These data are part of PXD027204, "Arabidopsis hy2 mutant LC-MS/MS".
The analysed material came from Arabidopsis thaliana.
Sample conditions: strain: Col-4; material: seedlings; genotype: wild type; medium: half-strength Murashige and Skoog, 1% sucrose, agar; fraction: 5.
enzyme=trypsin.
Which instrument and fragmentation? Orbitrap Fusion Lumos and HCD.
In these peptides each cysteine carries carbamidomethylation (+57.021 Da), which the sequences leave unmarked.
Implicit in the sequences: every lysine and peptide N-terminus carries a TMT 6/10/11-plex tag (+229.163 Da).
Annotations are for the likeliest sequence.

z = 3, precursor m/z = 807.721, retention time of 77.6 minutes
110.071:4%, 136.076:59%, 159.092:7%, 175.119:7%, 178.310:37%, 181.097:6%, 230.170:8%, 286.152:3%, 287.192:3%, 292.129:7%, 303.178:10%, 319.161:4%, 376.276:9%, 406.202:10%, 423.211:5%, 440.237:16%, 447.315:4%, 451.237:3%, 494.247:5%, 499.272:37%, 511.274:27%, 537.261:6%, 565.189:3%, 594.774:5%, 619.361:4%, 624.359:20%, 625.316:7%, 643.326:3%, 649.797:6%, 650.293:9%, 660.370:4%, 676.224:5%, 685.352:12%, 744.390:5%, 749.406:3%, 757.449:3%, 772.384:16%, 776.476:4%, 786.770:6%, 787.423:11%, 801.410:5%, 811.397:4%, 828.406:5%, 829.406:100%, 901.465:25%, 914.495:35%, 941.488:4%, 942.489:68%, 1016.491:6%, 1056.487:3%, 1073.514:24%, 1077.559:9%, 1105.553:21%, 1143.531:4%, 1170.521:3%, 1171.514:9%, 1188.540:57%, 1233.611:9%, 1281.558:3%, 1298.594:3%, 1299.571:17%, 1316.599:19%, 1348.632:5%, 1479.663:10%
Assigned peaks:
175.12 → y_1
303.18 → y_2
440.24 → y_3
511.27 → y_4
624.36 → y_5
787.42 → y_6
901.47 → y_7
451.24 → y_7²⁺
1016.49 → y_8
1073.51 → y_9
537.26 → y_9²⁺
1188.54 → y_10
594.77 → y_10²⁺
1316.60 → y_11
1479.66 → y_12
287.19 → b_1
499.27 → b_3
685.35 → b_4
772.38 → b_5
829.41 → b_6
942.49 → b_7
1105.55 → b_8
1233.61 → b_9
1348.63 → b_10
286.15 → y_2-NH3
423.21 → y_3-NH3
494.25 → y_4-NH3
1056.49 → y_9-NH3
1170.52 → y_10-H2O
1171.51 → y_10-NH3
1298.59 → y_11-H2O
1299.57 → y_11-NH3
649.80 → y_11-H2O²⁺
650.29 → y_11-NH3²⁺
811.40 → b_6-H2O
744.39 → a_5
801.41 → a_6
914.50 → a_7
1077.56 → a_8
292.13 → internal YQ
110.07 → imm H
136.08 → imm Y
159.09 → imm W
230.17 → cleaved tag
Call: GPDWSGLYQN[+0.9840]GDNYLAHQR (firm, 99%)
Modifications: deamidation on N10
Formula: C104[13C]4H154N29[15N]O34
Calculated mass: 2420.1348 Da
Explained intensity: 85%
Measured neutral mass: 2420.141 Da
Stretches of unproven order: P2-D3